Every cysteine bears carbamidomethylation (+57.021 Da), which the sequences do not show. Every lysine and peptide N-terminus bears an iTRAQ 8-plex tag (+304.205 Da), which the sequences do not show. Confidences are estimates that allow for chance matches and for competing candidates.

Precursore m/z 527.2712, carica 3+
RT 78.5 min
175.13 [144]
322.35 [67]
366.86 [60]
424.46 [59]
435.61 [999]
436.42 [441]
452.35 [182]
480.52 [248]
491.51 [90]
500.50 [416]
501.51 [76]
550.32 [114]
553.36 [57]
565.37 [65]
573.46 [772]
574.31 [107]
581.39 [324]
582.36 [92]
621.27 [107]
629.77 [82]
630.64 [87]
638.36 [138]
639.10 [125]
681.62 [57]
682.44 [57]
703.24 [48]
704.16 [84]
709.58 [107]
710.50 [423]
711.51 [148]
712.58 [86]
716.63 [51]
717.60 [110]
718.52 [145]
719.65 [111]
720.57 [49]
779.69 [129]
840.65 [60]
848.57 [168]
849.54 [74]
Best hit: FEELNADLFR plus a sodium ion in place of a proton (+21.982 Da), site not determined - high
Observed mass: 1578.792 Da
Peak labels: 175.13 (y(1)), 322.35 (y(2)), 366.86 (b(3)++), 424.46 (a(1)), 452.35 (b(1)), 480.52 (b(5)++), 491.51 (y(8)-H2O++), 500.50 (y(8)++), 550.32 (y(4)), 553.36 (a(2)), 573.46 (b(7)++), 581.39 (b(2)), 582.36 (b(2) isotope), 629.77 (b(8)++), 848.57 (y(7)), 849.54 (y(7) isotope)

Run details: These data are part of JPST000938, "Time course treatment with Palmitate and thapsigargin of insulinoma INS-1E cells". The sample originates from Rattus rattus. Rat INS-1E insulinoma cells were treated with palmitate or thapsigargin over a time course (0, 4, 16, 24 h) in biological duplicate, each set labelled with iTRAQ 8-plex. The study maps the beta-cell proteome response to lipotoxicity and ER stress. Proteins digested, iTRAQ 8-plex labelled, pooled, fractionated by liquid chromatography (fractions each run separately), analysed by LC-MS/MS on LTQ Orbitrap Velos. Sample details: material: INS-1E insulinoma cells; strain: INS-1E. Protease used: trypsin. MS2 spectra: CID, acquired on LTQ Orbitrap Velos. Fragment m/z values are accurate only to about 0.5.